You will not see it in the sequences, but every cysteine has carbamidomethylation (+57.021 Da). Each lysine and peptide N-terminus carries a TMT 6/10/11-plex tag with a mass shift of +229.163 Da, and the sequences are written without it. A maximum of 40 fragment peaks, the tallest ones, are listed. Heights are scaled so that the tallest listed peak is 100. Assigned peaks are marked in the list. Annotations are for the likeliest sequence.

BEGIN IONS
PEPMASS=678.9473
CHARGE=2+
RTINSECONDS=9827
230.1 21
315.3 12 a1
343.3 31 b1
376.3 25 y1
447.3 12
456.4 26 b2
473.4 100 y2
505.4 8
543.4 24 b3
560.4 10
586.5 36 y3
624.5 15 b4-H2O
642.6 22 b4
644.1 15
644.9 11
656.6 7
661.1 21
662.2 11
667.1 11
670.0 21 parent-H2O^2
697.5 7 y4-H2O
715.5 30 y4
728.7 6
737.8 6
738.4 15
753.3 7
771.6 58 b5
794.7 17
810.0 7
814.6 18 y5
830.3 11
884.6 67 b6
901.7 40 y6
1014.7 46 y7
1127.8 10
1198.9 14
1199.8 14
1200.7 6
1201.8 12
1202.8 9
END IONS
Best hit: ILSVELPK
Confidence: 99%
Molecular formula: C58[13C]8H115N11[15N]2O16 | Matched intensity: 69% | Bond coverage: 7 of 7 | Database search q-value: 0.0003 | Protein: DNA replication complex GINS protein PSF3 (GINS3, Q9BRX5) | Location: 83-90 | Observed mass: 1355.880 Da

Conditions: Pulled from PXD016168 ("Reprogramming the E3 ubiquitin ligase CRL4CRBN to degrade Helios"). Organism of origin: Homo sapiens. The sample: run type: fraction series; strain: Jurkat; material: cells; health: T-cell acute lymphoblastic leukemia cell line; time: 4 hours; tmt channels: vehicle (DMSO) x3, ALV1 1 µM, ALV2 1 µM; fraction: 13. Digested with trypsin. Mass spectrometer Orbitrap Fusion Lumos, fragmentation CID. Fragment masses are of low resolution, good to about 0.5 m/z.